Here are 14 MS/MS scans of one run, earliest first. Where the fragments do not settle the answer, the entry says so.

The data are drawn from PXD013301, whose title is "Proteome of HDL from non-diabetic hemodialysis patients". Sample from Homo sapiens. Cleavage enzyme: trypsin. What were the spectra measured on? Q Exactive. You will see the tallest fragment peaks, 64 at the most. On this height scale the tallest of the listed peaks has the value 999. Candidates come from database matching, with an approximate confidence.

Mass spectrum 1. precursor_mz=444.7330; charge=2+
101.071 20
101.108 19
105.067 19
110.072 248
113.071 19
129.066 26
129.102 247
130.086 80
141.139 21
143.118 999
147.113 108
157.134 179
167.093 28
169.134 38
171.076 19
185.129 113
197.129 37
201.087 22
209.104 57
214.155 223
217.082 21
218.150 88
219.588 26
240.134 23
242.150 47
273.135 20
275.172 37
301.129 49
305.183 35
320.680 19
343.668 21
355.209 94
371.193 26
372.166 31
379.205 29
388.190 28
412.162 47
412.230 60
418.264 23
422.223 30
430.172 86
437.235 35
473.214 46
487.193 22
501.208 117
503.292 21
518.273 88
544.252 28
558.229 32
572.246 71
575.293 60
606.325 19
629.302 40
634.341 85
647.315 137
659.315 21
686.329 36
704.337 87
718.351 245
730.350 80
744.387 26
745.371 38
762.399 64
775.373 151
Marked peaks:
ion	m/z
imm K	101.108
imm H	110.072
y1-H2O	129.102
y1-NH3	130.086
y1	147.113
a2	157.134
b2	185.129
y2	218.150
y5-H2O²⁺	343.668
y3	355.209
b3	371.193
int YHA	372.166
y6²⁺	388.190
int E(+57.02)YH	487.193
y4	518.273
int AE(+57.02)YH	558.229
y5-H2O	686.329
y5	704.337
y6	775.373
Match: LAE(+57.02)YHAK, probability 30%; else (+57.02)-LAEYHAK, probability 20%; else LAEYH(+57.02)AK, probability 10%; else other, probability 40%

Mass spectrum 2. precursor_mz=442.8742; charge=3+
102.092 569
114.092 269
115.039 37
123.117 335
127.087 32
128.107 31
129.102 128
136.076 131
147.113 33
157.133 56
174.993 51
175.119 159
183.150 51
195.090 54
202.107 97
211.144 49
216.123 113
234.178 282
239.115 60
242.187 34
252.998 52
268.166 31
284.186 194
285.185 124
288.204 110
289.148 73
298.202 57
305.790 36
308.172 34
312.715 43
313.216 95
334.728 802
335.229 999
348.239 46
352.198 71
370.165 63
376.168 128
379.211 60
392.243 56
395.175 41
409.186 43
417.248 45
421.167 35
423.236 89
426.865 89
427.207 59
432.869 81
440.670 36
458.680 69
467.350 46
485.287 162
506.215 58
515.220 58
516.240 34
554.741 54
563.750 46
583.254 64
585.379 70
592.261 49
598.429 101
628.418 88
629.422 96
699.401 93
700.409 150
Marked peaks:
ion	m/z
y1	175.119
y4²⁺	289.148
y9³⁺	376.168
y6-H2O²⁺	421.167
y7²⁺	458.680
y8-H2O²⁺	506.215
y8²⁺	515.220
y9-H2O²⁺	554.741
y9²⁺	563.750
Match: LSPLGEEMRDR plus an aluminium ion in place of three protons (+23.958 Da), site not determined, probability 40%; else other, probability 60%

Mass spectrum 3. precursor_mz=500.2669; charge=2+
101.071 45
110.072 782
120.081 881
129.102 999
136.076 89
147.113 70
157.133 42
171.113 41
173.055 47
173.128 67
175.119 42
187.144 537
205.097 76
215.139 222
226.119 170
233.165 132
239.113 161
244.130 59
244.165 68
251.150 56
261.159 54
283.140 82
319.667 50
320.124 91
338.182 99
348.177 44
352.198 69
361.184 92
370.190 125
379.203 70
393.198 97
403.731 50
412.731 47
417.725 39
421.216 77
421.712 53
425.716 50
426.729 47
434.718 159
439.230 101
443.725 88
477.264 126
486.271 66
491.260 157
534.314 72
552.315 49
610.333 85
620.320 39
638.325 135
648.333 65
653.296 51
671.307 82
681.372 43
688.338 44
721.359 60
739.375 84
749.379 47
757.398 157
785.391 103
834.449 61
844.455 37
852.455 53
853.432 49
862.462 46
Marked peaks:
ion	m/z
imm H	110.072
imm F	120.081
y1-H2O	129.102
y1	147.113
a2	173.128
y2-H2O	226.119
y2	244.130
y3-H2O	283.140
b3	338.182
int LHT	352.198
b4-H2O	421.216
b4	439.230
prec-H2O²⁺	491.260
b5	552.315
b6-H2O	681.372
Match: SLHTLFGD(-18.01)K, probability 30%; else other, probability 70%

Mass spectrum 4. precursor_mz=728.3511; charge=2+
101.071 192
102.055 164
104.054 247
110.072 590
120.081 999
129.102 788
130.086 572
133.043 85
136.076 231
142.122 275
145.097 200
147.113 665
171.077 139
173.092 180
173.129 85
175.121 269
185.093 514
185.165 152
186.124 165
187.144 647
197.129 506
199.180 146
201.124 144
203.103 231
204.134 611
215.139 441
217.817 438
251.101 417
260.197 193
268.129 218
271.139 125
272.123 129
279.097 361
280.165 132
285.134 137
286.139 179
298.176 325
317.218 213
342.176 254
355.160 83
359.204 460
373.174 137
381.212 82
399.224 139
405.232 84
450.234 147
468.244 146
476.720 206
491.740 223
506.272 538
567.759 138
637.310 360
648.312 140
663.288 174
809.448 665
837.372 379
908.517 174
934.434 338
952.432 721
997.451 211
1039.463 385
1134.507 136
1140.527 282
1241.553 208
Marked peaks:
ion	m/z
imm M	104.054
imm F	120.081
y1	175.121
int SP	185.093
a2	187.144
b2-H2O	197.129
int TT	203.103
b2	215.139
int TSP-H2O	268.129
int TSP	286.139
b3-H2O	298.176
y3-NH3	342.176
y3	359.204
b4-H2O	399.224
y7²⁺	476.720
y4	506.272
y5	637.310
y11-NH3²⁺	663.288
y6-H2O	837.372
y7-H2O	934.434
y7	952.432
y8	1039.463
y9	1140.527
y10	1241.553
Match: ITTTSPW(+31.99)MFPSR, probability 85%; else other, probability 15%
Modified residues: dioxidation on W7
Calculated monoisotopic mass: 1454.6864 Da

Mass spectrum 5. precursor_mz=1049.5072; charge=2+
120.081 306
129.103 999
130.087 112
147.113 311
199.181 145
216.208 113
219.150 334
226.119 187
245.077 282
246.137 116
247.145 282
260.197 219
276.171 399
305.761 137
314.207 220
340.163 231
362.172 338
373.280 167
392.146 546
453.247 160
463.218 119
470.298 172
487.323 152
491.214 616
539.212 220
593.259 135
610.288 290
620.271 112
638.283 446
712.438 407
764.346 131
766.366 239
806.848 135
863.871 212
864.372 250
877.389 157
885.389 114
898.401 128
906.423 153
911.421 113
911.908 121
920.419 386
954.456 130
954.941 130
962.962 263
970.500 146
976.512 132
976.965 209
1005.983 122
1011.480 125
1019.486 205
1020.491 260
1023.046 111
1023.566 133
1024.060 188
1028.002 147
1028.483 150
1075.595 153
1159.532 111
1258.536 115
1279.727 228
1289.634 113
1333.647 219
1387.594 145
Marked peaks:
ion	m/z
imm F	120.081
y1-H2O	129.103
y1-NH3	130.087
y1	147.113
a2	219.150
b2	247.145
y2	260.197
int PQN	340.163
b3	362.172
y3	373.280
int FDE	392.146
int PQNL	453.247
a4	463.218
y4-NH3	470.298
y4	487.323
b4	491.214
int FDEF	539.212
a5	610.288
b5-H2O	620.271
b5	638.283
y6	712.438
b8	976.512
b9	1075.595
Match: VFDEFKPLVEEPQNLIK with an iron(III) ion in place of three protons (+52.911 Da) (unlocalised), probability 90%

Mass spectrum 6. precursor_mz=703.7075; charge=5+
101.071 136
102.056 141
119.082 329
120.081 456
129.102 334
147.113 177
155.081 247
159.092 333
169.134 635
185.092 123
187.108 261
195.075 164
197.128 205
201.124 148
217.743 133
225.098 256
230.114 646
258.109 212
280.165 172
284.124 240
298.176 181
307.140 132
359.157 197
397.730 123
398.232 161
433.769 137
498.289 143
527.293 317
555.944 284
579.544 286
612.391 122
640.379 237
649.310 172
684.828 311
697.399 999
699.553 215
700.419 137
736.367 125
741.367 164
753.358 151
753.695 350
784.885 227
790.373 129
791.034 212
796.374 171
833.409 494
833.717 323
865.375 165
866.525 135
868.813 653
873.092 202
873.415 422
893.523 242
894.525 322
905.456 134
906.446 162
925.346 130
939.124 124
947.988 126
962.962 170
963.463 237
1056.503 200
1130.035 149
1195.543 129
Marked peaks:
ion	m/z
imm E	102.056
imm F	120.081
y1-H2O	129.102
y1	147.113
b2	225.098
int AAD	258.109
int LPS-H2O	280.165
int PAD	284.124
int LPS	298.176
y2	307.140
y15³⁺	555.944
y11²⁺	649.310
y12²⁺	684.828
y6	736.367
y13²⁺	741.367
y14²⁺	784.885
y15²⁺	833.409
b15²⁺	868.813
b16²⁺	925.346
Match: SHC(+57.02)IAEVENDEMPADLPSLAADFVESKDVC(+57.02)K, carrying a calcium ion in place of two protons (+37.947 Da) at an undetermined site, probability 40%; else other, probability 60%

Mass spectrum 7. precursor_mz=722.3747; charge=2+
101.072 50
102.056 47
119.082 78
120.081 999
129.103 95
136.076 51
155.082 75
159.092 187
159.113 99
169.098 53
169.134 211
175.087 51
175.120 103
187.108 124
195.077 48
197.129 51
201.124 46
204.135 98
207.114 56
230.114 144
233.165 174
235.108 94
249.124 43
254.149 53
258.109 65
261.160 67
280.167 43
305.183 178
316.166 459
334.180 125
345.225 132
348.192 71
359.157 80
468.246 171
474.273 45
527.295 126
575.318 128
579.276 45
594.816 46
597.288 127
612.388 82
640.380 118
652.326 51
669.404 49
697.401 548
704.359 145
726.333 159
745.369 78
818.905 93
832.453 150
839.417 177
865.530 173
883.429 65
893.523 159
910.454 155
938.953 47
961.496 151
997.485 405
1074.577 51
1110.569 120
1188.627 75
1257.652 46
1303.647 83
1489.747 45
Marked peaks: none made
Match: unassigned

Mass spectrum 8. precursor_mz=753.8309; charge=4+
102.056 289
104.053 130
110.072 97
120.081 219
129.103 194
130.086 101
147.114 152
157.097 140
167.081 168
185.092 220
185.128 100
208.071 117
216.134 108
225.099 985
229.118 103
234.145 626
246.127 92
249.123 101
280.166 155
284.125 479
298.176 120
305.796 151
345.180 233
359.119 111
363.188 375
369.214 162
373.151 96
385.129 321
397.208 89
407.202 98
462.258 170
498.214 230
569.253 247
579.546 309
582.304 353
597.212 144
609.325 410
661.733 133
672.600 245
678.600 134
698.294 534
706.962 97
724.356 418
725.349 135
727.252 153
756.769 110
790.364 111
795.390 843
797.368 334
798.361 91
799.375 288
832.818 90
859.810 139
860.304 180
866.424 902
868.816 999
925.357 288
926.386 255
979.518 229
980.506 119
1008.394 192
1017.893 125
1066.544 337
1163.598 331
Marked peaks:
ion	m/z
imm E	102.056
imm M	104.053
imm H	110.072
imm F	120.081
y1-H2O	129.103
y1-NH3	130.086
y1	147.114
int PS-CO	157.097
int PS-H2O	167.081
int PS	185.092
int IA	185.128
y2-H2O	216.134
b2	225.099
int EV	229.118
y2	234.145
int LPS-H2O	280.166
int PAD	284.125
int LPS	298.176
y3-H2O	345.180
int END	359.119
y3	363.188
int PSLA	369.214
b3	385.129
int PADL	397.208
y4	462.258
b4	498.214
b5	569.253
y11²⁺	582.304
y5	609.325
b11²⁺	661.733
b6	698.294
y6	724.356
b12²⁺	727.252
y7	795.390
b7	797.368
b15-H2O²⁺	859.810
b15-NH3²⁺	860.304
y8	866.424
b15²⁺	868.816
b16²⁺	925.357
y9	979.518
b18-H2O²⁺	1008.394
y10	1066.544
y11	1163.598
Match: SHC(+57.02)IAEVENDEMPADLPSLAADFVESK with a potassium ion in place of a proton (+37.956 Da); the site is not settled, probability 90%

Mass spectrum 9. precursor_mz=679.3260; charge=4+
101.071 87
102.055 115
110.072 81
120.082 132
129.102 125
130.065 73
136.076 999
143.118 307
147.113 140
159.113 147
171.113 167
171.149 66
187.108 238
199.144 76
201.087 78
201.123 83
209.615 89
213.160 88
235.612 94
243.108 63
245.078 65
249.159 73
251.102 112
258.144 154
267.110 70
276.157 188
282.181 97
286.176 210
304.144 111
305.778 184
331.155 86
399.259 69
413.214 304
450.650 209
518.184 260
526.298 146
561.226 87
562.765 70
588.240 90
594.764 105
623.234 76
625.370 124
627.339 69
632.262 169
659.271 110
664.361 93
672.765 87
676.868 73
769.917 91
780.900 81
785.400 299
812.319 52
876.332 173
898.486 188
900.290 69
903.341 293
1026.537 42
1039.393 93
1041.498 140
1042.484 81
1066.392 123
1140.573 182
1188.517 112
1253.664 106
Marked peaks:
ion	m/z
imm Q	101.071
imm E	102.055
imm H	110.072
y1-H2O	129.102
imm Y	136.076
y1	147.113
int SV-CO	159.113
int VV-CO	171.149
int SV	187.108
int VV	199.144
int LS	201.123
int VL	213.160
int NQ	243.108
y2-H2O	258.144
int HE	267.110
y2	276.157
int SVV	286.176
b2	304.144
int LSVV	399.259
y3	413.214
b7²⁺	450.650
y4	526.298
b4	561.226
b10-H2O²⁺	623.234
y5	625.370
y10²⁺	627.339
b5	632.262
b11-H2O²⁺	672.765
y11²⁺	676.868
y13²⁺	769.917
y6	785.400
y7	898.486
b7	900.290
y8	1026.537
y9	1140.573
y10	1253.664
Match: RM(+15.99)PC(+57.02)AEDYLSVVLNQLC(+57.02)VLHEK, carrying an aluminium ion in place of three protons (+23.958 Da) at an undetermined site, probability 90%

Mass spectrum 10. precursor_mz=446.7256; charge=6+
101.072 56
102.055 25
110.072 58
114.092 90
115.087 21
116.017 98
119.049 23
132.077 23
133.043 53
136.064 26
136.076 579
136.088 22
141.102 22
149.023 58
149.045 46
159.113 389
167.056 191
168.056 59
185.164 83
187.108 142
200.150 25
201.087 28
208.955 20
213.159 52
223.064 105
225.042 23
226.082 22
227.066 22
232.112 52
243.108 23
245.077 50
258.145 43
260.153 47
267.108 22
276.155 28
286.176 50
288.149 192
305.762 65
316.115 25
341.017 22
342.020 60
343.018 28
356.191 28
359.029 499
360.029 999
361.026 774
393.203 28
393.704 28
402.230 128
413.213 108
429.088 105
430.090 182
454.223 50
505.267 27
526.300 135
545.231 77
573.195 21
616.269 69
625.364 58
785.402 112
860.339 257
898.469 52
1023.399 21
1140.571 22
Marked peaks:
ion	m/z
imm Q	101.072
imm E	102.055
imm H	110.072
imm C(cam)	133.043
b2-NH3²⁺	136.064
imm Y	136.076
y2-H2O	258.145
a2	260.153
y2	276.155
int SVV	286.176
b2	288.149
int AED	316.115
int LNQ	356.191
y6²⁺	393.203
y6²⁺ isotope	393.704
y3	413.213
y8-NH3²⁺	505.267
y4	526.300
b4	545.231
int PC(+57.02)AED	573.195
b5	616.269
y5	625.364
y6	785.402
b7	860.339
y7	898.469
b8	1023.399
y9	1140.571
Match: RMPC(+57.02)AEDYLSVVLNQLC(+57.02)VLHEK with an M+1 precursor, probability 99%
Modified residues: carbamidomethylation on C4 and carbamidomethylation on C17
Calculated monoisotopic mass: 2673.3077 Da

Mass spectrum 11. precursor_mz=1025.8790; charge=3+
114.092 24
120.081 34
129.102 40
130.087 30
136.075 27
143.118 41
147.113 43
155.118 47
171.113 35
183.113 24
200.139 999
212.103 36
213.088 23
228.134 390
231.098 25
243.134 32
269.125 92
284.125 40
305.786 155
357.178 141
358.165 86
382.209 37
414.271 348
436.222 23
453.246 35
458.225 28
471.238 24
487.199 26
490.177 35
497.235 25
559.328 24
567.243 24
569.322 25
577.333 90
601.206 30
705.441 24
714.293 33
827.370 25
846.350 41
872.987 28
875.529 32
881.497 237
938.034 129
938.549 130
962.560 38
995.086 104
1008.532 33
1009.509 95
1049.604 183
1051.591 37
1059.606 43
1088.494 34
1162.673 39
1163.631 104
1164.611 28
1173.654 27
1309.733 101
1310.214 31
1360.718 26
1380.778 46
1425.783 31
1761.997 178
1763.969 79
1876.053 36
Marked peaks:
ion	m/z
imm F	120.081
y1-H2O	129.102
y1-NH3	130.087
imm Y	136.075
int GL-CO	143.118
y1	147.113
int GL	171.113
a2	200.139
int PN	212.103
int ET-H2O	213.088
b2	228.134
int ET	231.098
int IE	243.134
int PNG	269.125
b3	357.178
int LPNG	382.209
y4	414.271
int PNGLA	453.246
b4	458.225
b5-H2O	497.235
y5	577.333
y6	705.441
b8	846.350
y17-NH3²⁺	872.987
y8	875.529
y17²⁺	881.497
y18²⁺	938.034
y9	962.560
y10	1049.604
b10	1088.494
y11	1162.673
y12	1309.733
y13	1380.778
y17	1761.997
Match: (+57.02)-GIETGSEDLEILPNGLAFISSGLKYPGIK, probability 70%; else other, probability 30%

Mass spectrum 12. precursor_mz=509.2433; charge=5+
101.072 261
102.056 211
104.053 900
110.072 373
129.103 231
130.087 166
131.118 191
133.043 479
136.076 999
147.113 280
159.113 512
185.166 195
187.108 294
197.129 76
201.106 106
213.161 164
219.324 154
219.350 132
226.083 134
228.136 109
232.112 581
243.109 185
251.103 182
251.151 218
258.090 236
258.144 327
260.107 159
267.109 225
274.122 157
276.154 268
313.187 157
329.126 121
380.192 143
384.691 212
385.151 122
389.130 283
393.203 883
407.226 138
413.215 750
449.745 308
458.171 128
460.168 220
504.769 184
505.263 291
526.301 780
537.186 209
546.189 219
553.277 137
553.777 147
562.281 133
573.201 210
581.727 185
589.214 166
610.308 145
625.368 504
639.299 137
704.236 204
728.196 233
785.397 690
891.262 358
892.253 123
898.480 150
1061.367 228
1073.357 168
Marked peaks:
ion	m/z
imm Q	101.072
imm E	102.056
imm M	104.053
imm H	110.072
y1-H2O	129.103
y1-NH3	130.087
imm C(cam)	133.043
imm Y	136.076
y1	147.113
int SV-CO	159.113
int VL-CO	185.166
int SV	187.108
a2	201.106
int VL	213.161
int LN	228.136
int C(+57.02)V-CO	232.112
int NQ	243.109
int LH	251.151
int PC(+57.02)	258.090
y2-H2O	258.144
int C(+57.02)V	260.107
int HE	267.109
int LC(+57.02)	274.122
y2	276.154
y5²⁺	313.187
int PC(+57.02)A	329.126
int LHE	380.192
y6-NH3²⁺	384.691
b3	389.130
y6²⁺	393.203
y3	413.215
y7²⁺	449.745
int PC(+57.02)AE	458.171
b4	460.168
y8-H2O²⁺	504.769
y8-NH3²⁺	505.263
y4	526.301
y9-NH3²⁺	562.281
b5	589.214
y5	625.368
b6	728.196
y6	785.397
b7	891.262
y7	898.480
b9-H2O	1073.357
Match: MPC(+57.02)AEDYLSVVLNQLC(+57.02)VLHEK plus an aluminium ion in place of three protons (+23.958 Da), site not determined, probability 90%

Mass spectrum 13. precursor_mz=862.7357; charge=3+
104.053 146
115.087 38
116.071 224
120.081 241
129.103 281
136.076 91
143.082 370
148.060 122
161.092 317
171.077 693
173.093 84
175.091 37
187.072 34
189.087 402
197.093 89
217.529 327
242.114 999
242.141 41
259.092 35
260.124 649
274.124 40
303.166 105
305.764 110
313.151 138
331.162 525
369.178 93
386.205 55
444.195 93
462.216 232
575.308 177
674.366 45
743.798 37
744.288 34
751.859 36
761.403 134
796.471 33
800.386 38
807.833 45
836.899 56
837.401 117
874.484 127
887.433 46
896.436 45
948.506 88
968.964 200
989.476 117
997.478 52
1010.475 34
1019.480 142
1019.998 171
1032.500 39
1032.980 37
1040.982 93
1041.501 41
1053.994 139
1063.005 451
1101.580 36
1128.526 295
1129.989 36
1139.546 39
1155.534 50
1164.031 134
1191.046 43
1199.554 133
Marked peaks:
ion	m/z
imm M	104.053
int AA-CO	115.087
imm F	120.081
imm Y	136.076
int AA	143.082
y1	148.060
a2	161.092
b2-H2O	171.077
int TA	173.093
int GE	187.072
b2	189.087
b3-H2O	242.114
y2-H2O	259.092
b3	260.124
int AAM	274.124
a4	303.166
b4-H2O	313.151
b4	331.162
b5-H2O	444.195
y4	462.216
y5	575.308
y6	674.366
y13²⁺	751.859
y7	761.403
y15²⁺	836.899
y8	874.484
y16²⁺	887.433
y17²⁺	968.964
y18-H2O²⁺	1010.475
y18²⁺	1019.480
y19-H2O²⁺	1053.994
y19²⁺	1063.005
y20²⁺	1128.526
b22²⁺	1155.534
y21²⁺	1164.031
y22-NH3²⁺	1191.046
y22²⁺	1199.554
Match: STAAMSTYTGIFTDQVLSVLKGEE + a calcium ion in place of two protons (+37.947 Da) (site open), probability 90%

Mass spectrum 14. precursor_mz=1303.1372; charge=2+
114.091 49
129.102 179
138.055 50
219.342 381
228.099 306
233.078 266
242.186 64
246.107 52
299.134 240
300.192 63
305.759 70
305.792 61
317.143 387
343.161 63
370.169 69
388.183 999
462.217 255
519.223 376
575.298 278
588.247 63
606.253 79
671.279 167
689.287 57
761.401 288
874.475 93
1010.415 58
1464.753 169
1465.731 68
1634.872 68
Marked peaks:
ion	m/z
b2-H2O	228.099
int LK	242.186
b2	246.107
b3-H2O	299.134
int VLS	300.192
b3	317.143
int DQV	343.161
b4-H2O	370.169
b4	388.183
y4	462.217
b5	519.223
y5	575.298
b6-H2O	588.247
b6	606.253
b7-H2O	689.287
y7	761.401
y8	874.475
b10-H2O	1010.415
y13	1464.753
y15	1634.872
Match: (+57.02)-STAAMSTYTGIFTDQVLSVLKGEE, probability 40%; else other, probability 60%